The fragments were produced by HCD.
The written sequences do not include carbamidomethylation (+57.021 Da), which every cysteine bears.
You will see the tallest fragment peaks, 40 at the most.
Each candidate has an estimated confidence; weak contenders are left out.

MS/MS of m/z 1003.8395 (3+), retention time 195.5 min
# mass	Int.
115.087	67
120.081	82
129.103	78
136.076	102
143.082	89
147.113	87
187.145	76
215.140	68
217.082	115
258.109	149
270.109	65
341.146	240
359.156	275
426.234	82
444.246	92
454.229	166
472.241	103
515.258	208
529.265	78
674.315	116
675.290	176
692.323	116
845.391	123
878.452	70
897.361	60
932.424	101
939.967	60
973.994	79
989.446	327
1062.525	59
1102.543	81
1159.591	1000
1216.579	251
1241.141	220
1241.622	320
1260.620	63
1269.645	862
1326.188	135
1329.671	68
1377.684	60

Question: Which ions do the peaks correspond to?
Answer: 515.258 is y4, 675.290 is y5, 845.391 is y7, 932.424 is y8, 989.446 is y9, 1102.543 is y10, 1216.579 is y12, 1329.671 is y13, 1159.591 is y22^2+, 1241.141 is y23^2+, 1269.645 is y24^2+, 1326.188 is y25^2+, 143.082 is b2, 258.109 is b3, 359.156 is b4, 472.241 is b5, 529.265 is b6, 692.323 is b7, 1260.620 is y24-H2O^2+, 341.146 is b4-H2O, 454.229 is b5-H2O, 674.315 is b7-H2O, 115.087 is a2, 444.246 is a5, 187.145 is internal TI-CO, 215.140 is internal TI, 217.082 is internal DT, 136.076 is Imm-Y

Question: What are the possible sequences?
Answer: AADTIGYPVMIRSAYALGGLGSGICPNRE - near certain